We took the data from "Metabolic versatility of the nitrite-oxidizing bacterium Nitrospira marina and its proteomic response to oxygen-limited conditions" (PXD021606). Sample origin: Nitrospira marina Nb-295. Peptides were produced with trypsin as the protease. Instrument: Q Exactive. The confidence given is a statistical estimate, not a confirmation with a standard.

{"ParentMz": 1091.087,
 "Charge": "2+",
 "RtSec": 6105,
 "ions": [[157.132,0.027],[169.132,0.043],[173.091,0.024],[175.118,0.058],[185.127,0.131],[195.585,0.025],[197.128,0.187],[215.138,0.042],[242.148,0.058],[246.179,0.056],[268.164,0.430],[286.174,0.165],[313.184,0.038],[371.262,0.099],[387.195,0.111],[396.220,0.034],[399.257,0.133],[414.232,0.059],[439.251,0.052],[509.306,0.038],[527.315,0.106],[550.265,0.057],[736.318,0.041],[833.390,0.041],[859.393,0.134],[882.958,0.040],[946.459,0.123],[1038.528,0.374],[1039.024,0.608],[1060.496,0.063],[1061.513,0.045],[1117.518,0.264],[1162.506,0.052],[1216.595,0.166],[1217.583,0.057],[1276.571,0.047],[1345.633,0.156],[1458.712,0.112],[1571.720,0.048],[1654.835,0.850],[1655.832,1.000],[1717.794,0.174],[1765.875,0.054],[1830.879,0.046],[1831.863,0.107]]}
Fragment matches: internal-AL-CO 157.13; internal-TA 173.09; y1 175.12; internal-AL 185.13; b2-H2O 197.13; b2 215.14; internal-LQ 242.15; b3-H2O 268.16; b3 286.17; internal-ALQ 313.18; a4 371.26; y3 387.20; b4 399.26; internal-TALQ 414.23; internal-PVIE 439.25; b5-H2O 509.31; b5 527.32; y4 550.27; y6 736.32; y8 946.46; y9 1060.50; y10 1117.52; y11 1216.60; y12 1345.63; y13 1458.71; y15 1654.84; y15 isotope 1655.83; y16-NH3 1765.88
Best hit: LTALQPVIEVGNPLGEYPDR
Reliability: 90%
Chemical formula: C98H157N25O31; Calculated monoisotopic mass: 2180.1477 Da; Share of listed intensity explained: 71%; Backbone bonds with an ion: 14 of 19; Specificity: one end was not made by the enzyme